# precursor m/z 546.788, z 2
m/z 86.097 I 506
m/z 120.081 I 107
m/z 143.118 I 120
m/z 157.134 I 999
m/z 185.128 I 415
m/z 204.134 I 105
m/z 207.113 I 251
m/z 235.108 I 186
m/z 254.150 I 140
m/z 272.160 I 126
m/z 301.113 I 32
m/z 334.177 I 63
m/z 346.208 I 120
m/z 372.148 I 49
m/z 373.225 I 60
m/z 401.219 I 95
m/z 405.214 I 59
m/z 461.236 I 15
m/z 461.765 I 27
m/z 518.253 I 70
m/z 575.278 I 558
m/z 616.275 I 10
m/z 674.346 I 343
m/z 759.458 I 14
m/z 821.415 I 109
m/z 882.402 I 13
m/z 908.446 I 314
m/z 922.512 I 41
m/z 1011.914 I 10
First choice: AISFVGGDAAGK - 0.99
PTMs: none; Matched intensity: 92%; Precursor neutral mass: 1091.561 Da
Assigned peaks: 204.134 = y2; 346.208 = y4; 461.236 = y5; 518.253 = y6; 575.278 = y7; 674.346 = y8; 821.415 = y9; 908.446 = y10; 185.128 = b2; 272.160 = b3; 254.150 = b3-H2O; 401.219 = b4-H2O; 157.134 = a2; 207.113 = int SF-CO; 235.108 = int SF; 301.113 = int GGDA; 334.177 = int SFV; 86.097 = Imm-L/I; 120.081 = Imm-F

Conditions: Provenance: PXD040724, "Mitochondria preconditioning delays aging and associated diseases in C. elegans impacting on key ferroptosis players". Sample source (organism): Caenorhabditis elegans. Conditions of this sample: material: whole worms; extract: tryptic digest of worm lysate. Digestion of the proteins employed trypsin. Instrument = Q Exactive.